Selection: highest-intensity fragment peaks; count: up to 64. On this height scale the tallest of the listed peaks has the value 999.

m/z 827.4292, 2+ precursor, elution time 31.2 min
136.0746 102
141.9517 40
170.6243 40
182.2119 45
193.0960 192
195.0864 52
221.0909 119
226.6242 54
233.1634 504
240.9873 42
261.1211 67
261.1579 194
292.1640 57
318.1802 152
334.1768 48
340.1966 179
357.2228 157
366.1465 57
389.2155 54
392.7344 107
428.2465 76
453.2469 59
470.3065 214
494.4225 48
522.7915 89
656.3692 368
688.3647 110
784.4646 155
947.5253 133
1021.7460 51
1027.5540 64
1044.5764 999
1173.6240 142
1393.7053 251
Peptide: FIGYEPYKGEIPGR(me2)
Est. probability: 85%
Modifications: dimethylation on R14
Molecular formula: C79H116N18O21
Theoretical neutral mass: 1652.8562 Da
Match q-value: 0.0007
Source protein: Large ribosomal subunit assembly factor BipA (bipA, A5FA32)
Protein positions: 466-479
Species: Flavobacterium johnsoniae
Annotation:
- y3, 357.2228
- y4, 470.3065
- y6, 656.3692
- y7, 784.4646
- y7++, 392.7344
- y8, 947.5253
- y9, 1044.5764
- y9++, 522.7915
- y10, 1173.6240
- y12, 1393.7053
- b2, 261.1579
- b3, 318.1802
- y3-NH3, 340.1966
- y9-NH3, 1027.5540
- a2, 233.1634
- internal GY-CO, 193.0960
- internal GY, 221.0909
- internal PY, 261.1211
- internal YK, 292.1640
- internal IGY, 334.1768
- internal PYK, 389.2155
- internal KGEI, 428.2465
- internal PYKGEI, 688.3647
- Imm-Y, 136.0746

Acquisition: The specimen is from Flavobacterium johnsoniae UW101. Conditions of this sample: strain: UW101; material: soluble fraction; extract: SDS-PAGE gel bands, trypsin digest. The proteins were cleaved with trypsin. Spectrometer: Orbitrap Fusion Lumos.